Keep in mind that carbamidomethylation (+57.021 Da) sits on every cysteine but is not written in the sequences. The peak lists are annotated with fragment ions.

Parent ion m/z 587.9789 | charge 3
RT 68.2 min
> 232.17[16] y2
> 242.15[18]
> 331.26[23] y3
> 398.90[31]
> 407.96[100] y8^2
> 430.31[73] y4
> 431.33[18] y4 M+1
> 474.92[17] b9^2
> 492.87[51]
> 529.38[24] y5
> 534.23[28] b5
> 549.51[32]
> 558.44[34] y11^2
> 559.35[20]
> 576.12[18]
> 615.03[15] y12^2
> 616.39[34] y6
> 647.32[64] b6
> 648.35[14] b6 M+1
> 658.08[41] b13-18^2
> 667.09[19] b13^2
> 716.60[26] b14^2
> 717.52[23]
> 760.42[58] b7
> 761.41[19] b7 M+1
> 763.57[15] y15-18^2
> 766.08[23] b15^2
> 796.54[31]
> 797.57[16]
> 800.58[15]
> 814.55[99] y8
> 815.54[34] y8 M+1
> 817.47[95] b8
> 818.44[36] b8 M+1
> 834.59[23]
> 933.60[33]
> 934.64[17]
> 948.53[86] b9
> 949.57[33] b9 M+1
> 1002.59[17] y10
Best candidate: FADAEILGMPTSVVVGR
Reliability: secure
PTMs: none
Molecular formula: C78H128N20O24S
Monoisotopic mass: 1760.9131 Da
Mass error: +1.0 ppm
Matched intensity: 76%
Cleavages seen: 10 of 16
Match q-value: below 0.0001
Organism: Cutibacterium granulosum

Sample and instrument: The sample was prepared from Cutibacterium granulosum DSM 20700. The proteins were cleaved with trypsin. Acquired on Orbitrap Fusion Lumos with CID. Fragment tolerance: 0.5 m/z.